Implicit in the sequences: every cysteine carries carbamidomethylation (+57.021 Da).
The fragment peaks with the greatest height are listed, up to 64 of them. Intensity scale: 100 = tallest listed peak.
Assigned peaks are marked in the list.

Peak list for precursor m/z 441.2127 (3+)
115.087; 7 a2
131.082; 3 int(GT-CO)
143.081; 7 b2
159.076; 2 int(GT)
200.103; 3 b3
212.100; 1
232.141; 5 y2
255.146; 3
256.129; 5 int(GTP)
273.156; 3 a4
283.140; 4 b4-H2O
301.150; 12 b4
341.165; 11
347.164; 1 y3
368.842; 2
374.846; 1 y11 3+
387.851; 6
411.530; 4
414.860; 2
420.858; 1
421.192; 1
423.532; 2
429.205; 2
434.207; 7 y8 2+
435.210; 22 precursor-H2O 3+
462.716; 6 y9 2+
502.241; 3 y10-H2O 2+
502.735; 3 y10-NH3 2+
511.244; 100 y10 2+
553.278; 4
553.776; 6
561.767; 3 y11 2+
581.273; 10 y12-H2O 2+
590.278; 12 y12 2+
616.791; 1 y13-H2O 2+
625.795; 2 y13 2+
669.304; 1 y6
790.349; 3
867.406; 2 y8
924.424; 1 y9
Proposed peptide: AAGTPGPTGQHDGR (99%)
Calculated mass: 1320.6171 Da | Residues the ladder does not order: P7-T8, G9-H11, G13-R14

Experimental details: The sample: run type: standard. Fragmentation was done with HCD. Sample: chemically synthesised peptides.